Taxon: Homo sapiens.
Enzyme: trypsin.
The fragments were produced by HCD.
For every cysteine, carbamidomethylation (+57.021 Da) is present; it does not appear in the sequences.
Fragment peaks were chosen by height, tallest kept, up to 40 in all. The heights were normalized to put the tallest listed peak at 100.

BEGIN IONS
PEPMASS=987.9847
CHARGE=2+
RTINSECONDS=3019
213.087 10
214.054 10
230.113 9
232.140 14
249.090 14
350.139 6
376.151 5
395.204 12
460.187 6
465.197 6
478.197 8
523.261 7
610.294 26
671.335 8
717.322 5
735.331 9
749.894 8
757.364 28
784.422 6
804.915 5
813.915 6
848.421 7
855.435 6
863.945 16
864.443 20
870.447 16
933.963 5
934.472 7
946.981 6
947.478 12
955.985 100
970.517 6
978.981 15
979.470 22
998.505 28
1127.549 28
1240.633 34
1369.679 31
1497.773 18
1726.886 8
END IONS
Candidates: {"TM(ox)TQKELEQLFSQYGR": 0.99}
Modified residues: oxidation on M2 | Chemical formula: C85H135N23O29S | Calculated mass: 1973.9517 Da | Precursor mass error: +1.6 ppm | Observed mass: 1973.955 Da | Order taken from the database: T1-M2, G15-R16
Annotation: 230.113 [int. TQ]; 232.140 [y2]; 249.090 [b2]; 350.139 [b3]; 395.204 [y3]; 460.187 [b4-H2O]; 478.197 [b4]; 523.261 [y4]; 610.294 [y5]; 671.335 [b6-CH4SO]; 717.322 [b6-H2O]; 735.331 [b6]; 757.364 [y6]; 784.422 [b7-CH4SO]; 848.421 [b7]; 855.435 [y14-NH3++]; 863.945 [y14++]; 864.443 [y14++ isotope]; 870.447 [y7]; 955.985 [parent-CH4SO++]; 978.981 [parent-H2O++]; 979.470 [parent-NH3++]; 998.505 [y8]; 1127.549 [y9]; 1240.633 [y10]; 1369.679 [y11]; 1497.773 [y12]; 1726.886 [y14]